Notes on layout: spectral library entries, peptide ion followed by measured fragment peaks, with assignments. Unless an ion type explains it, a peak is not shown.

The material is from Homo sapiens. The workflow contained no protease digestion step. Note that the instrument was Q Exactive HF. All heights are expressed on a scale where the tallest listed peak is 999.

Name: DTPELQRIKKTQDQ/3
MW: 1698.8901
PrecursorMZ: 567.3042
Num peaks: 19
129.067 81 y1-H2O
130.050 89 y1-NH3
147.077 188 y1
189.087 503 a2
199.070 49 b2-H2O
217.081 209 b2
245.076 41 y2-NH3
262.103 68 y2
491.213 41 y4
495.279 629 y12^3+
561.627 88 prec-NH3^3+
572.823 51 y9^2+
619.296 71 y5
620.852 125 y10-NH3^2+
629.362 206 y10^2+
693.885 160 y11^2+
733.401 60 y12-H2O^2+
733.898 164 y12-NH3^2+
742.418 999 y12^2+
Conf.: almost certain

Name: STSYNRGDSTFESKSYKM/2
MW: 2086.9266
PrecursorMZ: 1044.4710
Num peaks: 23
171.075 83 b2-H2O
278.153 401 y2
441.215 182 y3
528.247 353 y4
656.336 118 y5
709.320 112 b6
743.386 516 y6
815.377 341 b15-H2O^2+
815.864 244 b15-NH3^2+
824.368 414 b15^2+
881.376 516 b8
896.892 225 b16-H2O^2+
897.379 269 b16-NH3^2+
961.425 146 b17-NH3^2+
969.933 999 b17^2+
1035.447 524 prec-H2O^2+
1069.438 145 b10
1216.516 209 b11
1345.565 570 b12
1432.580 275 b13
1517.726 124 y13-H2O
1518.670 86 y13-NH3
1629.694 83 b15-H2O
Conf.: almost certain